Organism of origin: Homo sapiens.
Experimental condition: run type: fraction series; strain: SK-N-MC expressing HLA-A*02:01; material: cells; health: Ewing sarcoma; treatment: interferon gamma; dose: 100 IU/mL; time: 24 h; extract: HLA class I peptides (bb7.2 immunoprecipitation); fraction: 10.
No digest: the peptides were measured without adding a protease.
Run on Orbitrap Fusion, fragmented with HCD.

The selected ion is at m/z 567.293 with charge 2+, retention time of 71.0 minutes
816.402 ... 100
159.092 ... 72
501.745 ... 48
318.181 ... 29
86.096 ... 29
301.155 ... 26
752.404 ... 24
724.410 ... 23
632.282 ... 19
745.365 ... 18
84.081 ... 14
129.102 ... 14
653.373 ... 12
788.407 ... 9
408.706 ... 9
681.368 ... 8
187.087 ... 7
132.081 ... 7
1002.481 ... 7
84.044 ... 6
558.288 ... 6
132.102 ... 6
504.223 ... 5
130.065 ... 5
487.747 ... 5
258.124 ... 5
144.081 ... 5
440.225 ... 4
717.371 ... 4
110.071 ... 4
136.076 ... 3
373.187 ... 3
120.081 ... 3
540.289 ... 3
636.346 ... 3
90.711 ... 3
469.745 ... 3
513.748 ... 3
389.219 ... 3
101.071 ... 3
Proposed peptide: RM[+15.9949]AEQLAWL 0.99
PTMs: oxidation on M2 | Molecular formula: C50H80N14O14S | Calculated mass: 1132.5699 Da | Matched intensity: 74% | Bond coverage: 5 of 8 | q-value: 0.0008 | Species: Homo sapiens | Measured neutral mass: 1132.571 Da
Marked peaks: 132.102 is y1+; 318.181 is y2+; 389.219 is y3+; 504.223 is b4+; 632.282 is b5+; 745.365 is b6+; 373.187 is b6++; 816.402 is b7+; 408.706 is b7++; 1002.481 is b8+; 501.745 is b8++; 440.225 is b4-CH4SO+; 681.368 is b6-CH4SO+; 752.404 is b7-CH4SO+; 717.371 is a6+; 788.407 is a7+; 558.288 is parent-H2O++; 258.124 is AW internal; 84.044 is imm(E-H2O); 86.096 is imm(L/I); 101.071 is imm(Q); 159.092 is imm(W)